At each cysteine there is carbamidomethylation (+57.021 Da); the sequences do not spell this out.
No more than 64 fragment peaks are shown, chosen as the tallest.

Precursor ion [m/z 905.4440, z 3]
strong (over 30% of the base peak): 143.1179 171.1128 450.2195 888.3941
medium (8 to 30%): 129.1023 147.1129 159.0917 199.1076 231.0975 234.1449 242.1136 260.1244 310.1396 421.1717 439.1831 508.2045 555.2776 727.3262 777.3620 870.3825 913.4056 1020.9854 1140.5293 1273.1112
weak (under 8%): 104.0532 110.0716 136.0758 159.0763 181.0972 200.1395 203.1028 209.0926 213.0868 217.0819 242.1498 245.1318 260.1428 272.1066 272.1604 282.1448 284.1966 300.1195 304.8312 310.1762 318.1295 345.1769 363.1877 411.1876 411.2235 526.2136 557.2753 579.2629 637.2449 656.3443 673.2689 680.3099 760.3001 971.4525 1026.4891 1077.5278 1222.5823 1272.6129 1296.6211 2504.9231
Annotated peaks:
104.0532 → immonium M
129.1023 → y1-H2O+
136.0758 → immonium Y
143.1179 → a2+
147.1129 → y1+
159.0917 → immonium W
171.1128 → b2+
242.1136 → internal TGT-H2O
242.1498 → internal VAA
260.1244 → internal TGT
272.1604 → b3+
284.1966 → internal LVA
310.1762 → y2+
411.2235 → y3+
555.2776 → y5+
656.3443 → b7-H2O+
727.3262 → y7+
913.4056 → y8+
971.4525 → y18++
1020.9854 → y19++
1026.4891 → y9+
1077.5278 → y20++
1140.5293 → y10+
1222.5823 → y11-NH3+
1272.6129 → y24++
1273.1112 → y24++ iso1
1296.6211 → y12+
Leading candidate: AVTGTMLVAAMKEDGVNIWGDGSTYK
Assignment confidence: 99%
PTMs: none
Precursor error: +0.4 ppm
Bond coverage: 14 of 25
Protein: Argininosuccinate synthase (argG, Q8X9M0)
Location: 108-133
Taxon: Escherichia coli
Precursor neutral mass: 2713.310 Da

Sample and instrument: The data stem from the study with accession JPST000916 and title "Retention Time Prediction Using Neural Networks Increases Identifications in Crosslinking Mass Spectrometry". In terms of species, the sample is from Escherichia coli. Experimental condition: strain: K-12 BW25113; material: cell lysate (soluble high molecular weight proteome); treatment: crosslinked with disuccinimidyl suberate; extract: SEC fractions pooled, SCX and hSAX fractionation; fraction: SCX 18, hSAX 10. Proteolytic enzyme: trypsin. Recorded on Q Exactive.